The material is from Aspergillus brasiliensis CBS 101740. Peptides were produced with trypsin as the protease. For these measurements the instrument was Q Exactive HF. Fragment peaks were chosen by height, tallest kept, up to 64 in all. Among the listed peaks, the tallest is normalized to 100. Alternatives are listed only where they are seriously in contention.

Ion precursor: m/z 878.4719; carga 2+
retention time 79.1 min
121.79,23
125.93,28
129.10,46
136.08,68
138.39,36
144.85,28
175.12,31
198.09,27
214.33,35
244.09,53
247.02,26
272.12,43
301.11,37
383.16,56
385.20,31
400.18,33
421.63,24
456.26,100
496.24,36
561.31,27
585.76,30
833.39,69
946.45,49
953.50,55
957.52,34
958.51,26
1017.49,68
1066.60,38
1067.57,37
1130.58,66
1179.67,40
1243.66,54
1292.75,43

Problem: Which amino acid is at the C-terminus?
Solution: Arginine, R.

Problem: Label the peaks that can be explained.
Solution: y1 (175.12), b2 (244.09), DGV internal (272.12), b3 (301.11), b4-NH3 (383.16), DGVL internal (385.20), b4 (400.18), y4 (456.26), b5-NH3 (496.24), y7 (833.39), y8 (946.45), y9-CH4SO (953.50), y9 (1017.49), y10 (1130.58), y11-CH4SO (1179.67), y11 (1243.66), y12-CH4SO (1292.75)

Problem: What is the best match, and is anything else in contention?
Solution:
#1 QDGVLLLALTM(+15.99)EPPSR: 0.99